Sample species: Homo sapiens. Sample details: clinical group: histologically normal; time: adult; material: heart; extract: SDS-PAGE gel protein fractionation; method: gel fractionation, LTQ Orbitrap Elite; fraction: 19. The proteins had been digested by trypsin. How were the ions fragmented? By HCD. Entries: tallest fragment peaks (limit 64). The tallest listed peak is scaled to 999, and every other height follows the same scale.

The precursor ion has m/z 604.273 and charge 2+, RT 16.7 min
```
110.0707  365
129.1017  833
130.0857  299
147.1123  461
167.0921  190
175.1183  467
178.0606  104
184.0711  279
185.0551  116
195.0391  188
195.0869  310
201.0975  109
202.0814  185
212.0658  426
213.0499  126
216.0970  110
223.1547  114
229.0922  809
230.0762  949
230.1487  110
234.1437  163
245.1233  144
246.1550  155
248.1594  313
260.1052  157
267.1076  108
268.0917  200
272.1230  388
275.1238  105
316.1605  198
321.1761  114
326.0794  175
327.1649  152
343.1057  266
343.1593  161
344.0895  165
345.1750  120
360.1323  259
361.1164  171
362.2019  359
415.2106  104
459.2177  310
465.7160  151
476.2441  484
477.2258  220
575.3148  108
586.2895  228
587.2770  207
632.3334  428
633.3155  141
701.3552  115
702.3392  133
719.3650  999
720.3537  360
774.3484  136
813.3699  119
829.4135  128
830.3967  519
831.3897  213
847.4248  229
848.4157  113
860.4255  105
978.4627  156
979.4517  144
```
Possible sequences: {"N[Deamidated]NMQSGVNNTK": "80%", "NN[Deamidated]MQSGVNNTK": "20%"}
The peaks do not settle the modification site.
From protein: NADH dehydrogenase [ubiquinone] iron-sulfur protein 4, mitochondrial (NDUFS4, O43181) | Precursor neutral mass: 1206.531 Da
What each peak is under the best match:
129.1017,y1-H2O+
130.0857,y1-NH3+
147.1123,y1+
201.0975,internal NN-CO
202.0814,a2+
212.0658,b2-H2O+
213.0499,b2-NH3+
216.0970,internal QS
229.0922,internal NN
230.0762,b2+
230.1487,y2-H2O+
248.1594,y2+
260.1052,internal MQ
343.1057,b3-H2O+
344.0895,b3-NH3+
345.1750,y3-NH3+
361.1164,b3+
362.2019,y3+
415.2106,y8-H2O++
459.2177,y4-NH3+
476.2441,y4+
575.3148,y5+
632.3334,y6+
701.3552,y7-H2O+
702.3392,y7-NH3+
719.3650,y7+
829.4135,y8-H2O+
830.3967,y8-NH3+
847.4248,y8+
978.4627,y9+